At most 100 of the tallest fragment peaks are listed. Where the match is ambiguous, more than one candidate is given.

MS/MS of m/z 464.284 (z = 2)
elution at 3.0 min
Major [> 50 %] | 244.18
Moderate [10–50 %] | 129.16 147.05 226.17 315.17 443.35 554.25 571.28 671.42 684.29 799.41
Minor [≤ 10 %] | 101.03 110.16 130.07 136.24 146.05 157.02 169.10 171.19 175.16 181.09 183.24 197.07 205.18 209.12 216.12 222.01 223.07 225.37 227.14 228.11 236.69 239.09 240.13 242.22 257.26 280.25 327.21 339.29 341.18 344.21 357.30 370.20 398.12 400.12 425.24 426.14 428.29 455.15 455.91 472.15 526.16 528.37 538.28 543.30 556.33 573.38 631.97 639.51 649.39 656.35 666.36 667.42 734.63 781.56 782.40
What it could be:
#1 KQSQVIPK | very high
PTMs: none | Elemental formula: C41H74N12O12 | Explained intensity: 66% | Observed mass: 926.553 Da | Order not fixed by the main ion series: none
Peaks accounted for: 147.05 -> y1, 244.18 -> y2, 357.30 -> y3, 671.42 -> y6, 799.41 -> y7, 257.26 -> b2, 344.21 -> b3, 472.15 -> b4, 571.28 -> b5, 684.29 -> b6, 129.16 -> y1-18, 226.17 -> y2-18, 339.29 -> y3-18, 239.09 -> b2-18, 240.13 -> b2-17, 554.25 -> b5-17, 666.36 -> b6-18, 667.42 -> b6-17, 101.03 -> a1, 543.30 -> a5, 656.35 -> a6

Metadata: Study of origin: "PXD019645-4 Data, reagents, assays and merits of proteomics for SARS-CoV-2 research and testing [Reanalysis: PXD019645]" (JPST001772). Protease used: trypsin. What were the spectra measured on? Orbitrap Fusion Lumos. Low-resolution MS/MS; allow 0.5 m/z on fragment masses.